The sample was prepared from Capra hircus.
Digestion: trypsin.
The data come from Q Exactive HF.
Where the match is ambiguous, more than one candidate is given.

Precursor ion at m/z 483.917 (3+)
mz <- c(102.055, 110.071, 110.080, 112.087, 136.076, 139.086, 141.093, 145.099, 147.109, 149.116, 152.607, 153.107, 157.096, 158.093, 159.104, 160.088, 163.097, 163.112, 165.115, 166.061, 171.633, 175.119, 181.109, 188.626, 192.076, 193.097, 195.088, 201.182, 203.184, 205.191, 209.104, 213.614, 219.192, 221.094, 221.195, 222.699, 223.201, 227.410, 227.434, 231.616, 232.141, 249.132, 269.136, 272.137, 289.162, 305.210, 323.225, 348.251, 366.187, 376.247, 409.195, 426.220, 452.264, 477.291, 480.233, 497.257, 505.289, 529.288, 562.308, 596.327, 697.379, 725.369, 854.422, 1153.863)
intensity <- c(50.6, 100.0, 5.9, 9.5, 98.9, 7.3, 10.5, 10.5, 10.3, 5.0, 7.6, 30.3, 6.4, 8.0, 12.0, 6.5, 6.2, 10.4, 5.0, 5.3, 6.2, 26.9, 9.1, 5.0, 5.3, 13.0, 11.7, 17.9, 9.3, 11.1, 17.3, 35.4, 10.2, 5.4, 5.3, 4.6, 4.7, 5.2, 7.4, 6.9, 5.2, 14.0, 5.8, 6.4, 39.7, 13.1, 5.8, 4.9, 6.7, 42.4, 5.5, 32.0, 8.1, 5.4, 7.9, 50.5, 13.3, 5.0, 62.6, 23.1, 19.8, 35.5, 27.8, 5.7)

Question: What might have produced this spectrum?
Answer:
1. [iTRAQ8plex]-AEGYEVAHGGR [very strong, 99%]

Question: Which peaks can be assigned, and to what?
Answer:
175.119,y1
232.141,y2
289.162,y3
426.220,y4
213.614,y4(2+)
497.257,y5
249.132,y5(2+)
596.327,y6
376.247,b1
505.289,b2
562.308,b3
725.369,b4
854.422,b5
158.093,y1-NH3
272.137,y3-NH3
409.195,y4-NH3
480.233,y5-NH3
348.251,a1
477.291,a2
697.379,a4
181.109,internal AH-CO
193.097,internal GY-CO
195.088,internal HG
209.104,internal AH
221.094,internal GY
102.055,E immonium
110.071,H immonium
112.087,R-NH3 immonium
136.076,Y immonium
305.210,cleaved tag

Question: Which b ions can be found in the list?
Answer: b1, b2, b3, b4 and b5.

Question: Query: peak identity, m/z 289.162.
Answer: The peak at m/z 289.162 comes from y3, that is, the last 3 residues (GGR), charge 1+.

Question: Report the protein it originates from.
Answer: Serine/threonine-protein phosphatase (A0A8C2R9H4), residues 721 to 731 (other genes whose proteins hold it: 4).

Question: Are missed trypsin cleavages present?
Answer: No, none.